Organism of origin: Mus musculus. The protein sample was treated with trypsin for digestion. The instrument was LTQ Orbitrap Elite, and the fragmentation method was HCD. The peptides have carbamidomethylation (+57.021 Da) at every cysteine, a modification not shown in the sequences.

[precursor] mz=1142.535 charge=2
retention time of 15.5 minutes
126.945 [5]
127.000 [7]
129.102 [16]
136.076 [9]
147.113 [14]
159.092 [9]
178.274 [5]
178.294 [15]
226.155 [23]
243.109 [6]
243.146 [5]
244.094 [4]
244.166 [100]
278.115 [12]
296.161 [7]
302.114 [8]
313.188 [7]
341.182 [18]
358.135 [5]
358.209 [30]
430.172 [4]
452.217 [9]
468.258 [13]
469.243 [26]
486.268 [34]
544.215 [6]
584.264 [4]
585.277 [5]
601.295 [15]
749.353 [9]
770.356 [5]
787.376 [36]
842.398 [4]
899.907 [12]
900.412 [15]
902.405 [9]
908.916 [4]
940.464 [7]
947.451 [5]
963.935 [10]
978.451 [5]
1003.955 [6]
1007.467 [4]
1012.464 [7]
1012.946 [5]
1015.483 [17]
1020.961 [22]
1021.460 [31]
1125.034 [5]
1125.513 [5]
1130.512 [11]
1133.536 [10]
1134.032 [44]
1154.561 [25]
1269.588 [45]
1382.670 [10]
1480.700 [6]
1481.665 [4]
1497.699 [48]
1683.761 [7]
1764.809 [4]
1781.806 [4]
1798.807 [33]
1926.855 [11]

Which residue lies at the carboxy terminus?
Lysine (K)

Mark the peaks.
| m/z | ion |
|---|---|
| 129.102 | y1-H2O |
| 136.076 | imm Y |
| 147.113 | y1 |
| 159.092 | imm W |
| 226.155 | y2-H2O |
| 243.109 | QN internal |
| 243.146 | NK internal |
| 244.094 | DQ internal |
| 244.166 | y2 |
| 278.115 | b2 |
| 302.114 | DW internal |
| 341.182 | y3-NH3 |
| 358.135 | DQN internal |
| 358.209 | y3 |
| 430.172 | WDQ internal |
| 468.258 | y4-H2O |
| 469.243 | y4-NH3 |
| 486.268 | y4 |
| 544.215 | WDQN internal |
| 584.264 | y5-NH3 |
| 601.295 | y5 |
| 749.353 | b12^2 |
| 787.376 | y6 |
| 842.398 | b13^2 |
| 899.907 | b14^2 |
| 900.412 | b14^2+i |
| 902.405 | y7 |
| 940.464 | b7 |
| 963.935 | b15^2 |
| 1015.483 | y8 |
| 1020.961 | b16^2 |
| 1021.460 | b16^2+i |
| 1130.512 | y9 |
| 1133.536 | precursor-H2O^2 |
| 1134.032 | precursor-NH3^2 |
| 1154.561 | b9 |
| 1269.588 | b10 |
| 1382.670 | b11 |
| 1497.699 | b12 |
| 1764.809 | y14 |
| 1798.807 | b14 |
| 1926.855 | b15 |

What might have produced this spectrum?
YNNKTYRVDDIDWDQNPK (prob. 99%)

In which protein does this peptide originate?
Piwi-like protein 1 (Piwil1, Q9JMB7), residues 313 to 330.

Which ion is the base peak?
mz=244.166; ion=y2; description=the last 2 residues (PK), charge 1+

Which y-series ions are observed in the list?
y1, y2, y3, y4, y5, y6, y7, y8, y9 and y14.

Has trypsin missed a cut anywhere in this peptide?
2 in total, after K4 and R7.